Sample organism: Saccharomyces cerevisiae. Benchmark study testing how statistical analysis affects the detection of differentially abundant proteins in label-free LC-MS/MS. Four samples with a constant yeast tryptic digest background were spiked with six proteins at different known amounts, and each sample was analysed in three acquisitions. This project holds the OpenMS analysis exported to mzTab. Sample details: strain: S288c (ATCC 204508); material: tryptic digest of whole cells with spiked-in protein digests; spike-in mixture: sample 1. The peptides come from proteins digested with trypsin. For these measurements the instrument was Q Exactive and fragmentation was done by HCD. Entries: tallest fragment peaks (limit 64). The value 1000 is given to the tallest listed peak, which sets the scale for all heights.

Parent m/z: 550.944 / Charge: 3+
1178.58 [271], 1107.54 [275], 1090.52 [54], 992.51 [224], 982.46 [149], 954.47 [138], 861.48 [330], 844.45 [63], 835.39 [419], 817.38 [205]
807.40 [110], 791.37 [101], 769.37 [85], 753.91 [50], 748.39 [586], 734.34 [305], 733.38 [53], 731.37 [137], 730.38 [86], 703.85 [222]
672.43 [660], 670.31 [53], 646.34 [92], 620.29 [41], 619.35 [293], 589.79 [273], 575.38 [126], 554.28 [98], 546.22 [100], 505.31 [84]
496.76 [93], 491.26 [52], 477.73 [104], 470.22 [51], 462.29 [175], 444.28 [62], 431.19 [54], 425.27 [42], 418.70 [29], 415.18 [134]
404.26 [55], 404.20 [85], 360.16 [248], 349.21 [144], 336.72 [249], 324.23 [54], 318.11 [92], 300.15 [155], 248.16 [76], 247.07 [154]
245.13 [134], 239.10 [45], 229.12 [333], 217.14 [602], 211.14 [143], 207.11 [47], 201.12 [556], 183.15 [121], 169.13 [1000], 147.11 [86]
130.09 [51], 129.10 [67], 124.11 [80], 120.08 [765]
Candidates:
1. LMDIADMIENTTRK, probability 0.99
Monoisotopic mass: 1649.8117 Da
Bonds covered: 12 of 13
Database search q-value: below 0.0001
Measured neutral mass: 1649.810 Da
Order taken from the database: T12-R13
Ion assignments: 217.14 -> a2, 748.39 -> y6, 861.48 -> y7, 619.35 -> y5, 1107.54 -> y9, 589.79 -> y10(2+), 1178.58 -> y10, 360.16 -> b3, 992.51 -> y8, 703.85 -> y12(2+), 300.15 -> int. DIA, 731.37 -> y6-NH3, 245.13 -> b2, 415.18 -> int. DIAD, 554.28 -> y9(2+), 496.76 -> y8(2+), 318.11 -> int. ADM, 646.34 -> y11(2+), 147.11 -> y1, 730.38 -> y6-H2O, 769.37 -> y13(2+), 505.31 -> y4, 129.10 -> y1-H2O, 844.45 -> y7-NH3, 404.26 -> y3, 431.19 -> int. MDIA, 1090.52 -> y9-NH3, 130.09 -> y1-NH3